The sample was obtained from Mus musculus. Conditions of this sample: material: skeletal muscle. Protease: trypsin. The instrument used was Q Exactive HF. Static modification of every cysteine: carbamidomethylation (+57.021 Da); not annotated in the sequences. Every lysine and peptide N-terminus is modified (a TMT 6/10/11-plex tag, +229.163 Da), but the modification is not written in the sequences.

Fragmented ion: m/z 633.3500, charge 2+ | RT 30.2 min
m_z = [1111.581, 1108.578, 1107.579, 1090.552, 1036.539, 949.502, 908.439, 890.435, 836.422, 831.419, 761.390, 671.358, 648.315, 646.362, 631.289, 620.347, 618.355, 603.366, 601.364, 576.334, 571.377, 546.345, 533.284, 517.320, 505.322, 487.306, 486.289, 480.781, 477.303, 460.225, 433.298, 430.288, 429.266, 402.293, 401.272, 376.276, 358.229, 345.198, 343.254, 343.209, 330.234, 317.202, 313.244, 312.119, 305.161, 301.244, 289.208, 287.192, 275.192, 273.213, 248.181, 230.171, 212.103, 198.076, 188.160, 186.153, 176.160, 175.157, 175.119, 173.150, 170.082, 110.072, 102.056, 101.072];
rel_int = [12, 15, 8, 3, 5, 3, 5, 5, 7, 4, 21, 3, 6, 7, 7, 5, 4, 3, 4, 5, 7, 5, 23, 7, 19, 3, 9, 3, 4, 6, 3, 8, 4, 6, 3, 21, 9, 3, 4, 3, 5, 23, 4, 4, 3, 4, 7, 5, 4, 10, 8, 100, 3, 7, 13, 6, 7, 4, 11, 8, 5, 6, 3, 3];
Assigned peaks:
ion	m/z
cleaved tag	230.171
b1	317.202
y1	376.276
b5	761.390
y2	505.322
b2	430.288
a1	289.208
y5	836.422
b3	517.320
b4	646.362
a2	402.293
b6	890.435
y3	620.347
y6	949.502
y2-H2O	487.306
E immonium	102.056
Proposed peptide: SLSEDEK
Probability correct: 0.90
Theoretical neutral mass: 1264.6916 Da
Bonds covered: 6 of 6
Measured neutral mass: 1264.685 Da